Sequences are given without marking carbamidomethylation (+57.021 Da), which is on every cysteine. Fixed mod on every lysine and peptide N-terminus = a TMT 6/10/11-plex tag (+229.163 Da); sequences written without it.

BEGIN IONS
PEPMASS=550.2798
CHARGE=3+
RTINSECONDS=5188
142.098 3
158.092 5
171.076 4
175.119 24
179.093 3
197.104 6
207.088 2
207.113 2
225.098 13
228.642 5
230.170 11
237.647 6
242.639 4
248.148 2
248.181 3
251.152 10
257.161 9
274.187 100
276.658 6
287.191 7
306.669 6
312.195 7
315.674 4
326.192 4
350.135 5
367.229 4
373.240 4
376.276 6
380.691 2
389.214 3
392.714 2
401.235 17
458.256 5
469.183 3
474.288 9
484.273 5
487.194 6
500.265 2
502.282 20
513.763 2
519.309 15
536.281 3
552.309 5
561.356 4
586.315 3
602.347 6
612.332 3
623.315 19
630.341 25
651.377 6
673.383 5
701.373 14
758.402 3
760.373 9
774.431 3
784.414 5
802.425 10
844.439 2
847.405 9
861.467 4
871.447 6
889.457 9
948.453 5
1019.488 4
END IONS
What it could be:
#1 GNTQATSHSFDVR [0.99]
Chemical formula: C66[13C]4H110N21[15N]O24
Theoretical neutral mass: 1647.8168 Da
Mass error: +0.5 ppm
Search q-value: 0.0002
Protein match: Protein odr-4 homolog (ODR4, Q5SWX8)
Position in protein: 243-255
Observed mass: 1647.818 Da
Stretches of unproven order: none
Identified fragments: {"158.092": "y(1)-17", "175.119": "y(1)", "197.104": "internal SH-28", "207.088": "internal SH-18", "225.098": "internal SH", "230.170": "cleaved tag", "257.161": "y(2)-17", "274.187": "y(2)", "287.191": "b(1)", "350.135": "internal SFD", "373.240": "a(2)", "380.691": "y(6)^2+", "389.214": "y(3)", "401.235": "b(2)", "474.288": "a(3)", "484.273": "b(3)-18", "487.194": "internal HSFD", "502.282": "b(3)", "513.763": "b(8)^2+", "536.281": "y(4)", "602.347": "a(4)", "612.332": "b(4)-18", "623.315": "y(5)", "630.341": "b(4)", "673.383": "a(5)", "701.373": "b(5)", "760.373": "y(6)", "774.431": "a(6)", "784.414": "b(6)-18", "802.425": "b(6)", "847.405": "y(7)", "861.467": "a(7)", "871.447": "b(7)-18", "889.457": "b(7)", "948.453": "y(8)", "1019.488": "y(9)"}

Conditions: Sample organism: Homo sapiens. The sample: material: lung tissue; clinical group: never-smoker lung adenocarcinoma without EGFR or ALK alteration; extract: tryptic peptides, high-pH reversed-phase fraction, global proteome; fraction: 24. The peptides result from digestion with trypsin. Peptides were fragmented with HCD and the spectra were recorded on Q Exactive.